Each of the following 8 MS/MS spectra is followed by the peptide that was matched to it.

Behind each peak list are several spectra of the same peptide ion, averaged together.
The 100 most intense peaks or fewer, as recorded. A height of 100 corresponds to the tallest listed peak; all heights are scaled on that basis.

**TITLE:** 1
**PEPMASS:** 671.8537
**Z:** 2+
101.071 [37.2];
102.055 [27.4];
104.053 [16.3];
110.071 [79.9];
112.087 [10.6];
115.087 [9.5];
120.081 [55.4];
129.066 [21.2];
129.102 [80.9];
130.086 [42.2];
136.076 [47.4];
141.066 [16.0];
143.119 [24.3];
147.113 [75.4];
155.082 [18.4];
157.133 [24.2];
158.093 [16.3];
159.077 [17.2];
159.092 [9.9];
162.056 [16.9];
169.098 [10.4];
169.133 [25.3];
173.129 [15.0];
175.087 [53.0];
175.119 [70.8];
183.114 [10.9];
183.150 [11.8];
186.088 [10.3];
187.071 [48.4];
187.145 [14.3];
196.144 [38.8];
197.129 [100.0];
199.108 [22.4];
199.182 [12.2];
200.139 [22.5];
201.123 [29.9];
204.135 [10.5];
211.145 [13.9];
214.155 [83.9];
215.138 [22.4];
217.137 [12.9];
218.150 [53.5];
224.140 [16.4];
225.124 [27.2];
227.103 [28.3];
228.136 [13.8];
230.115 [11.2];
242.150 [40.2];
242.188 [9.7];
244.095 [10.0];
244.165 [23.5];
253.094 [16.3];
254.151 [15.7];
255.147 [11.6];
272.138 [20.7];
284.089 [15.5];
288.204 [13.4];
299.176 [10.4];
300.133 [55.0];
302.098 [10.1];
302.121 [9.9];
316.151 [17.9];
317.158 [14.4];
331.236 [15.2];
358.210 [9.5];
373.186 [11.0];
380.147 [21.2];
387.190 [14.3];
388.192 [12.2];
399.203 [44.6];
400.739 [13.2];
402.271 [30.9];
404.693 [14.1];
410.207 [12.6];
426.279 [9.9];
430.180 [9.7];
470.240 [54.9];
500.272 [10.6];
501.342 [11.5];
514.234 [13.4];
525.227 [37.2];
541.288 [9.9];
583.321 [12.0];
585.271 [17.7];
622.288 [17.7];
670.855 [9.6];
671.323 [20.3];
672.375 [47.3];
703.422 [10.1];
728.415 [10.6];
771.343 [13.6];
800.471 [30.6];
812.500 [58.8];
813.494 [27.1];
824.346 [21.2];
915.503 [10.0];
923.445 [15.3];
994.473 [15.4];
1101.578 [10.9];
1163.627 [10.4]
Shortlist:
  QLGEDPW[+15.9949]VAIAK	confident, 98%
Modified residues: oxidation on W7
Bond coverage: 10 of 11
Order taken from the database: Q1-L2
Fragment matches: 147.113 [y_1] | 218.150 [y_2] | 331.236 [y_3] | 402.271 [y_4] | 501.342 [y_5] | 703.422 [y_6] | 800.471 [y_7] | 400.739 [y_7++] | 915.503 [y_8] | 1101.578 [y_10] | 242.150 [b_2] | 299.176 [b_3] | 129.102 [y_1-H2O] | 130.086 [y_1-NH3] | 200.139 [y_2-H2O] | 201.123 [y_2-NH3] | 224.140 [b_2-H2O] | 225.124 [b_2-NH3] | 410.207 [b_4-H2O] | 525.227 [b_5-H2O] | 622.288 [b_6-H2O] | 824.346 [b_7-H2O] | 923.445 [b_8-H2O] | 994.473 [b_9-H2O] | 101.071 [a_1] | 214.155 [a_2] | 284.089 [internal GED-H2O] | 302.098 [internal GED] | 373.186 [internal W[+15.9949]VA] | 399.203 [internal PW[+15.9949]V] | 470.240 [internal PW[+15.9949]VA] | 514.234 [internal DPW[+15.9949]V] | 583.321 [internal PW[+15.9949]VAI] | 102.055 [imm E] | 159.092 [imm W]

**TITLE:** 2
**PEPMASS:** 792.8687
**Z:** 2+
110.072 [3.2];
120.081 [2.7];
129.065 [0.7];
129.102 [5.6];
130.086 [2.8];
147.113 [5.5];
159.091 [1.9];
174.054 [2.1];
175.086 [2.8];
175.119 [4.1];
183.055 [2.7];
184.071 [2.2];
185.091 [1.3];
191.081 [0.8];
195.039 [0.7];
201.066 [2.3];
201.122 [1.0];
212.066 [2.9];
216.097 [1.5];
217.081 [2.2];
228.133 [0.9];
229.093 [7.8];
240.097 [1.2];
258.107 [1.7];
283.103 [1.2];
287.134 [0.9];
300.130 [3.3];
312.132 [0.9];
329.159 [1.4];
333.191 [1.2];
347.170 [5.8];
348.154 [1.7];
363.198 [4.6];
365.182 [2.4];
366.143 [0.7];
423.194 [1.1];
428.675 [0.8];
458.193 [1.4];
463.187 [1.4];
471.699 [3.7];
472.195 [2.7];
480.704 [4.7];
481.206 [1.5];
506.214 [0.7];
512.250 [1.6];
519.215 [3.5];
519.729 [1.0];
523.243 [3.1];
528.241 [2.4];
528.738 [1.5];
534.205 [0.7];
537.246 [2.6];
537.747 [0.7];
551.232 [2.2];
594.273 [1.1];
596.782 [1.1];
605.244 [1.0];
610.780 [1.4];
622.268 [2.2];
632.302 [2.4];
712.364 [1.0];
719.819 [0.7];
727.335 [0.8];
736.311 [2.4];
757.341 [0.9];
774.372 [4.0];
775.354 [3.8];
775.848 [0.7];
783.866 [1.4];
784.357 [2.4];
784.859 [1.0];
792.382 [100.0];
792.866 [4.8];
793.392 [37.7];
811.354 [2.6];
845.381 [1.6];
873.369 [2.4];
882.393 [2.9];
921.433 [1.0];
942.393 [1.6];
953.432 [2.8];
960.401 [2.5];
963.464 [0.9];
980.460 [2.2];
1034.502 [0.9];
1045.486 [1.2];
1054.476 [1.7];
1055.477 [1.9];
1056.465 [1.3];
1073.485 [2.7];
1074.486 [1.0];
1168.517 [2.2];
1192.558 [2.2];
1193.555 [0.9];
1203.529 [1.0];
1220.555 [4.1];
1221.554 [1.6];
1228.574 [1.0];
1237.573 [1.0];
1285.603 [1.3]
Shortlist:
  NNAGGHANHSLFW[+31.9898]K	confident, 99%
Modified residues: dioxidation on W13
Bond coverage: 11 of 13
Order taken from the database: G5-H6
Fragment matches: 147.113 [y_1] | 365.182 [y_2] | 512.250 [y_3] | 712.364 [y_5] | 963.464 [y_7] | 1034.502 [y_8] | 1228.574 [y_10] | 1285.603 [y_11] | 229.093 [b_2] | 300.130 [b_3] | 551.232 [b_6] | 622.268 [b_7] | 736.311 [b_8] | 873.369 [b_9] | 960.401 [b_10] | 480.704 [b_10++] | 1073.485 [b_11] | 537.246 [b_11++] | 1220.555 [b_12] | 610.780 [b_12++] | 719.819 [b_13++] | 129.102 [y_1-H2O] | 130.086 [y_1-NH3] | 347.170 [y_2-H2O] | 348.154 [y_2-NH3] | 727.335 [y_13-NH3++] | 212.066 [b_2-NH3] | 283.103 [b_3-NH3] | 534.205 [b_6-NH3] | 605.244 [b_7-NH3] | 428.675 [b_9-NH3++] | 942.393 [b_10-H2O] | 471.699 [b_10-H2O++] | 472.195 [b_10-NH3++] | 1055.477 [b_11-H2O] | 1056.465 [b_11-NH3] | 528.241 [b_11-H2O++] | 1203.529 [b_12-NH3] | 523.243 [a_6] | 594.273 [a_7] | 845.381 [a_9] | 1045.486 [a_11] | 1192.558 [a_12] | 783.866 [parent-H2O++] | 784.357 [parent-NH3++] | 792.866 [parent++] | 129.065 [internal AG] | 201.122 [internal SL] | 366.143 [internal FW[+31.9898]] | 110.072 [imm H] | 120.081 [imm F] | 159.091 [imm W] | 481.206 [b_10++ M+1] | 528.738 [b_11-H2O++ M+1] | 537.747 [b_11++ M+1] | 784.859 [parent-NH3++ M+1] | 1074.486 [b_11 M+1] | 1193.555 [a_12 M+1] | 1221.554 [b_12 M+1]

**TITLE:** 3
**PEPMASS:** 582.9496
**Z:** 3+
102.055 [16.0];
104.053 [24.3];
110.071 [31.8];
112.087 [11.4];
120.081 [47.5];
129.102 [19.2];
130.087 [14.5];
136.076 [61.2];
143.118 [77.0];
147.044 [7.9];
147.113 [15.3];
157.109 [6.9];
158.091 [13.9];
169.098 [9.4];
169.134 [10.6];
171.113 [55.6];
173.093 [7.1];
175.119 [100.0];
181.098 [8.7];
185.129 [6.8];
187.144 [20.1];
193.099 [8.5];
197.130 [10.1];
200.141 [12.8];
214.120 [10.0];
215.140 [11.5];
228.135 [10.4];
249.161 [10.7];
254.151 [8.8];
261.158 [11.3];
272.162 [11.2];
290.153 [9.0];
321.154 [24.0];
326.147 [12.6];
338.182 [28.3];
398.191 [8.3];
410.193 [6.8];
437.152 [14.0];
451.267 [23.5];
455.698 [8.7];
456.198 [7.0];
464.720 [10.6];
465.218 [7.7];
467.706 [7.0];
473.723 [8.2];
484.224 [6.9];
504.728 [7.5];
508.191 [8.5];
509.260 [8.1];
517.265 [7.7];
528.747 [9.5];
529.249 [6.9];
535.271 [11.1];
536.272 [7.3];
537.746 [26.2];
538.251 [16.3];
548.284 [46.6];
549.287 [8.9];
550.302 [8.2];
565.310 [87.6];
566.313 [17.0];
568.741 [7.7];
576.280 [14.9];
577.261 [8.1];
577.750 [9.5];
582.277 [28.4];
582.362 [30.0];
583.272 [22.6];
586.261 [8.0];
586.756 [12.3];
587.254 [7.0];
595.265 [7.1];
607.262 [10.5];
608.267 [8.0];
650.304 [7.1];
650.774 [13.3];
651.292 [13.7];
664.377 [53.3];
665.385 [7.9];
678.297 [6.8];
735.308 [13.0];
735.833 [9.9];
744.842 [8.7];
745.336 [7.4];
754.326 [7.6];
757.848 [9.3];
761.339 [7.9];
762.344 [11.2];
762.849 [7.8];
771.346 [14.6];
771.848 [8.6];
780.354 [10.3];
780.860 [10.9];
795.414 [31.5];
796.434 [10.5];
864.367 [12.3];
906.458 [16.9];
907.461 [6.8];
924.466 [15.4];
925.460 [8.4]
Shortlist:
  VATLEDATEMVNLYR and a sodium ion in place of a proton (+21.982 Da), position not fixed by the fragments	confident, 99%
Fragment matches: 175.119 [y_1] | 338.182 [y_2] | 451.267 [y_3] | 565.310 [y_4] | 664.377 [y_5] | 795.414 [y_6] | 924.466 [y_7] | 171.113 [b_2] | 272.162 [b_3] | 651.292 [b_6] | 157.109 [y_1-H2O] | 158.091 [y_1-NH3] | 321.154 [y_2-NH3] | 548.284 [y_4-NH3] | 906.458 [y_7-H2O] | 780.354 [y_13-NH3++] | 254.151 [b_3-H2O] | 143.118 [a_2] | 173.093 [internal AT] | 187.144 [internal TL-CO] | 197.130 [internal TL-H2O] | 200.141 [internal NL-CO] | 214.120 [internal VN] | 215.140 [internal TL] | 228.135 [internal NL] | 102.055 [imm E] | 104.053 [imm M] | 112.087 [imm R-NH3] | 136.076 [imm Y] | 549.287 [y_4-NH3 M+1] | 566.313 [y_4 M+1] | 665.385 [y_5 M+1] | 780.860 [y_13-NH3++ M+1] | 907.461 [y_7-H2O M+1] | 925.460 [y_7 M+1]

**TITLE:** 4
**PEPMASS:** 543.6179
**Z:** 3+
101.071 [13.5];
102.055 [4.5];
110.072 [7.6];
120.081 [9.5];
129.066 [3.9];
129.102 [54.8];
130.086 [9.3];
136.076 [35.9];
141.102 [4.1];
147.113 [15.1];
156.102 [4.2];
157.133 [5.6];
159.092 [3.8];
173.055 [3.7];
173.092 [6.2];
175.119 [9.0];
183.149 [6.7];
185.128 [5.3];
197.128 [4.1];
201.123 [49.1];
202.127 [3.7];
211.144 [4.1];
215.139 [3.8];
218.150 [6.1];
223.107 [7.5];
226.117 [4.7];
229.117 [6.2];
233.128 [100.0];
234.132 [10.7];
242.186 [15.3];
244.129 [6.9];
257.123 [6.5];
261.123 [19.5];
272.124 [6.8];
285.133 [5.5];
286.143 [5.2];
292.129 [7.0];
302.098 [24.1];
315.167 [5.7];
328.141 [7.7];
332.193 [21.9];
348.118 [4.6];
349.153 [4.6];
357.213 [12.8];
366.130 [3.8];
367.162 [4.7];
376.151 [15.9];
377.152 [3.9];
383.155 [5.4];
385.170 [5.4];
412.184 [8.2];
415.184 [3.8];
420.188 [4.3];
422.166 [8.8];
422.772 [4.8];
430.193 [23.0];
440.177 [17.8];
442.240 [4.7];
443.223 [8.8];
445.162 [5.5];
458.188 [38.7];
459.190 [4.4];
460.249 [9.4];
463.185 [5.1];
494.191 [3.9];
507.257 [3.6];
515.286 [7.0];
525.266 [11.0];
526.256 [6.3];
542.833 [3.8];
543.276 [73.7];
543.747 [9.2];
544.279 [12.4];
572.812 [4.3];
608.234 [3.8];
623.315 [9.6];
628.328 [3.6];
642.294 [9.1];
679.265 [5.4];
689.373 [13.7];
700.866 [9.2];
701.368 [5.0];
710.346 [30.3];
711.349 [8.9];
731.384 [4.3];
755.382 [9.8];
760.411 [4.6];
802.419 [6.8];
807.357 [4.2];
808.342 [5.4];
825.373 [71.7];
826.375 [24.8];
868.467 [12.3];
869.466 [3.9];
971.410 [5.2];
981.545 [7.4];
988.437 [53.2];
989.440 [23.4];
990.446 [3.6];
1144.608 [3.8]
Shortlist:
  DIGAQYIIIGH[+57.0215]SER	probable, 90%
  DIGAQYIIIGHSE[+57.0215]R	unlikely, 10%
Localization is not certain.
Modified residues: carbamidomethylation on H11
Bond coverage: 8 of 13
Order taken from the database: D1-I2, A4-Q5, G10-E13
Fragment matches (first sequence): 175.119 [y_1] | 642.294 [y_5] | 755.382 [y_6] | 868.467 [y_7] | 981.545 [y_8] | 1144.608 [y_9] | 572.812 [y_9++] | 700.866 [y_12++] | 229.117 [b_2] | 286.143 [b_3] | 628.328 [y_10-NH3++] | 201.123 [a_2] | 101.071 [imm Q] | 102.055 [imm E] | 110.072 [imm H] | 136.076 [imm Y] | 202.127 [a_2 M+1] | 701.368 [y_12++ M+1] | 869.466 [y_7 M+1]

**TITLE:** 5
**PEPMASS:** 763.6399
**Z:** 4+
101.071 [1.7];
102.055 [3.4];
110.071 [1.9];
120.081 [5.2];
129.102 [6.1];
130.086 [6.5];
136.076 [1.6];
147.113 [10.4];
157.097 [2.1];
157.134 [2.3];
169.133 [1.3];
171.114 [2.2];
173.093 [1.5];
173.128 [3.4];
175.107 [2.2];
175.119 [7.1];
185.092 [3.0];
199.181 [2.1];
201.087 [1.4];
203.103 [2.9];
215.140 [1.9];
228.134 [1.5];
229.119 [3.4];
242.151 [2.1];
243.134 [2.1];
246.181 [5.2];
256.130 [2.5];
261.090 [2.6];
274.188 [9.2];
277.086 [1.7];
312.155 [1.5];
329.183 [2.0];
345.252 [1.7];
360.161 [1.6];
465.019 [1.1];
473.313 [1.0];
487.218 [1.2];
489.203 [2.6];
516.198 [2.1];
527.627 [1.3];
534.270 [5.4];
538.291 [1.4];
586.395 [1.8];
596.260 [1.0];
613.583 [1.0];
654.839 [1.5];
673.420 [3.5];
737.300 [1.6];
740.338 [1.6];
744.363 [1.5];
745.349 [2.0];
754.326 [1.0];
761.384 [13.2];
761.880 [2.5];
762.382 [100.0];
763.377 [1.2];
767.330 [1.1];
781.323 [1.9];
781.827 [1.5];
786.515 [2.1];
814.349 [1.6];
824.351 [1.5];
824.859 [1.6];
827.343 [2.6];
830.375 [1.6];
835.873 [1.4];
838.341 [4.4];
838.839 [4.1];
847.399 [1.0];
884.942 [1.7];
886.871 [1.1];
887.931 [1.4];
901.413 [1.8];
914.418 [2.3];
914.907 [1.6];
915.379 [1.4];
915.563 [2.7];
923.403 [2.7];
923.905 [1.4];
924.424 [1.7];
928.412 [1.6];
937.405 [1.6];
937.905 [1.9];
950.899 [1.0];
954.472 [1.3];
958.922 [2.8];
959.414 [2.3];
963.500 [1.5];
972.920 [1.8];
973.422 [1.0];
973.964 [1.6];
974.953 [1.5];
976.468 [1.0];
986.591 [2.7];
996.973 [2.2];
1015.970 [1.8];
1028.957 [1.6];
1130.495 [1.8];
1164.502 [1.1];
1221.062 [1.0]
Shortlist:
  TTAAAC[+57.0215]LM[+15.9949]TETPSFANPTALAELSIQVVK	probable, 90%
Modified residues: carbamidomethylation on C6 and oxidation on M8
Bond coverage: 11 of 28
Order taken from the database: A3-T9, E10-L20
Fragment matches: 147.113 [y_1] | 246.181 [y_2] | 345.252 [y_3] | 173.128 [y_3++] | 473.313 [y_4] | 586.395 [y_5] | 673.420 [y_6] | 786.515 [y_7] | 915.563 [y_8] | 986.591 [y_9] | 203.103 [b_2] | 937.405 [b_9] | 129.102 [y_1-H2O] | 130.086 [y_1-NH3] | 185.092 [b_2-H2O] | 256.130 [b_3-H2O] | 175.107 [a_2] | 329.183 [internal SIQ] | 101.071 [imm Q] | 102.055 [imm E] | 120.081 [imm F]

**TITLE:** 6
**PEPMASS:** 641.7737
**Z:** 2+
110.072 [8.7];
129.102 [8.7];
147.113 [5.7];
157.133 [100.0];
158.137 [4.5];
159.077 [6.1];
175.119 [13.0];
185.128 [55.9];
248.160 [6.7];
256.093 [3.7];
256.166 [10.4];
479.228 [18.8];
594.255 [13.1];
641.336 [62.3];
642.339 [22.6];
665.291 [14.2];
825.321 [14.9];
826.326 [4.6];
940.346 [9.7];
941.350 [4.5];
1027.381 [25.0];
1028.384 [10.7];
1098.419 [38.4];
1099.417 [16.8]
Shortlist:
  AIASDC[+57.0215]ADGM[+43.0058]TK	confident, 99%
Modified residues: carbamidomethylation on C6 and carbamylation on M10
Bond coverage: 9 of 11
Order taken from the database: A1-I2, G9-M10
Fragment matches: 147.113 [y_1] | 248.160 [y_2] | 479.228 [y_4] | 594.255 [y_5] | 665.291 [y_6] | 825.321 [y_7] | 940.346 [y_8] | 1027.381 [y_9] | 1098.419 [y_10] | 185.128 [b_2] | 256.166 [b_3] | 129.102 [y_1-H2O] | 157.133 [a_2] | 159.077 [internal AS] | 158.137 [a_2 M+1] | 826.326 [y_7 M+1] | 941.350 [y_8 M+1] | 1028.384 [y_9 M+1] | 1099.417 [y_10 M+1]

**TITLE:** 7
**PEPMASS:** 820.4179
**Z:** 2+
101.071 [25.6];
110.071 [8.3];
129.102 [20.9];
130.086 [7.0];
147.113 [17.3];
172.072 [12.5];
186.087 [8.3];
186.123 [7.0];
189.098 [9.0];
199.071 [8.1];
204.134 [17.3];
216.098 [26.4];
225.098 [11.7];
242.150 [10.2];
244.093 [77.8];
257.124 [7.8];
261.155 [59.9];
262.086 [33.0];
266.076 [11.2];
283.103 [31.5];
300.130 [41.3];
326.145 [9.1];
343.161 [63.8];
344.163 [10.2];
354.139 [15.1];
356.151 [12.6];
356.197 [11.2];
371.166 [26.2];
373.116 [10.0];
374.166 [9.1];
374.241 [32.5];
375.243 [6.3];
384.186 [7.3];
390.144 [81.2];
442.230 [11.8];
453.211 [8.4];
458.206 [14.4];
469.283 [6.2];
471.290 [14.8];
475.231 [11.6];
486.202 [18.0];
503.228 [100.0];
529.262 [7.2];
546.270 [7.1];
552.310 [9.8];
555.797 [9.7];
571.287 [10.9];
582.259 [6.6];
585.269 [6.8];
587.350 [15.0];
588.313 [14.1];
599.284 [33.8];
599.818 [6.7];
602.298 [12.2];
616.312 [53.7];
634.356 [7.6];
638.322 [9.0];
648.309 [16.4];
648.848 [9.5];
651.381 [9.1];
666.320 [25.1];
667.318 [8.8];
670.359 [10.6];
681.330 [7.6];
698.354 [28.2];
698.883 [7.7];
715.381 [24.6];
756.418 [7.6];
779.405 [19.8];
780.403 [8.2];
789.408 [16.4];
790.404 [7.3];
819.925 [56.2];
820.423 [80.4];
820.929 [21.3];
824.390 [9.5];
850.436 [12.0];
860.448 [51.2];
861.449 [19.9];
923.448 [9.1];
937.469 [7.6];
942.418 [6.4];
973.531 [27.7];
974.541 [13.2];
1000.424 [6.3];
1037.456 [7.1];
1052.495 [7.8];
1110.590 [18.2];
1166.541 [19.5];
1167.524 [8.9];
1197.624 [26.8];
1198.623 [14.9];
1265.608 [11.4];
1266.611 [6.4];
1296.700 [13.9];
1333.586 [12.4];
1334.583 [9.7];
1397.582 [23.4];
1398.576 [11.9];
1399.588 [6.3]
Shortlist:
  [+58.0055]-GEVVSHIASDNVLGGK	confident, 99%
Modified residues: carboxymethylation on the N-terminus
Bond coverage: 12 of 15
Order taken from the database: G1-V3, S9-D10
Fragment matches: 147.113 [y_1] | 204.134 [y_2] | 261.155 [y_3] | 374.241 [y_4] | 587.350 [y_6] | 789.408 [y_8] | 860.448 [y_9] | 973.531 [y_10] | 1110.590 [y_11] | 555.797 [y_11++] | 1197.624 [y_12] | 1296.700 [y_13] | 648.848 [y_13++] | 1167.524 [b_11] | 129.102 [y_1-H2O] | 130.086 [y_1-NH3] | 186.123 [y_2-H2O] | 681.330 [b_13-H2O++] | 820.423 [parent++] | 442.230 [internal DNVL] | 110.071 [imm H] | 375.243 [y_4 M+1] | 790.404 [y_8 M+1] | 820.929 [parent++ M+1] | 861.449 [y_9 M+1] | 974.541 [y_10 M+1] | 1198.623 [y_12 M+1]

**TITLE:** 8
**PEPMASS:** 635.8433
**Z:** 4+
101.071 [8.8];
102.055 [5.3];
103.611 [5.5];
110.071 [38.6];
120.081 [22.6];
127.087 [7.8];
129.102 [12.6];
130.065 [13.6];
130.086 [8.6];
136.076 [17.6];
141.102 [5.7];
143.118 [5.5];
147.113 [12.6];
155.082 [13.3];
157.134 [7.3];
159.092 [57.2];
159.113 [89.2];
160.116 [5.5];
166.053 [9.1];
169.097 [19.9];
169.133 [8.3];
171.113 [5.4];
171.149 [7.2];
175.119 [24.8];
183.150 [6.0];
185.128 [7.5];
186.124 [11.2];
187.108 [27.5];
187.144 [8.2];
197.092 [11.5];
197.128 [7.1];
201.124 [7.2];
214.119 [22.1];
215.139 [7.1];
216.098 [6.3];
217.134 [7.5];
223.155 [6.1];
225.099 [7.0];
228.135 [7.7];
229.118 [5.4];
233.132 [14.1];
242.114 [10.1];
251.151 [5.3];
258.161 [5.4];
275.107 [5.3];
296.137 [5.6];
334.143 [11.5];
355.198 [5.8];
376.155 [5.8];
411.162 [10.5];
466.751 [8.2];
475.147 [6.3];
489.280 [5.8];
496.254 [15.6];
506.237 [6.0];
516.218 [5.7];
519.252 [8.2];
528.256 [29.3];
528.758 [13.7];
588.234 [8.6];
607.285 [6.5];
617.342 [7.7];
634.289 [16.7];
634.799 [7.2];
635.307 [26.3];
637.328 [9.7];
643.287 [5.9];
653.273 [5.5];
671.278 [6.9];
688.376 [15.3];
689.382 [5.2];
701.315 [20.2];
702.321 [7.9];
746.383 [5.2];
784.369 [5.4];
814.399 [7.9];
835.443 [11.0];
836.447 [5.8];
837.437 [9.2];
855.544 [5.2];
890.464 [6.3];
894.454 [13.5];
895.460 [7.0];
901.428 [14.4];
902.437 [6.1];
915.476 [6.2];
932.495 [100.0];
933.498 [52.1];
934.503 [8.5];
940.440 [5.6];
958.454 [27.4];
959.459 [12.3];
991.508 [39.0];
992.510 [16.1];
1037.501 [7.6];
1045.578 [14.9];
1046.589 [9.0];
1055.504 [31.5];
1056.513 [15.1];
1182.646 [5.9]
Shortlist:
  VRSGVRSVMIDASHLPFAQNISR	probable, 90%
Modified residues: none
Bond coverage: 8 of 22
Order taken from the database: V1-S13, N20-S22
Fragment matches: 175.119 [y_1] | 489.280 [y_4] | 617.342 [y_5] | 688.376 [y_6] | 835.443 [y_7] | 932.495 [y_8] | 466.751 [y_8++] | 1045.578 [y_9] | 1182.646 [y_10] | 915.476 [y_8-NH3] | 120.081 [b_2-NH3++] | 296.137 [internal ASH] | 411.162 [internal DASH] | 101.071 [imm Q] | 110.071 [imm H] | 689.382 [y_6 M+1] | 836.447 [y_7 M+1] | 933.498 [y_8 M+1] | 934.503 [y_8 M+2] | 1046.589 [y_9 M+1]

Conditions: Sample from Escherichia coli. MS2 fragmentation method: HCD.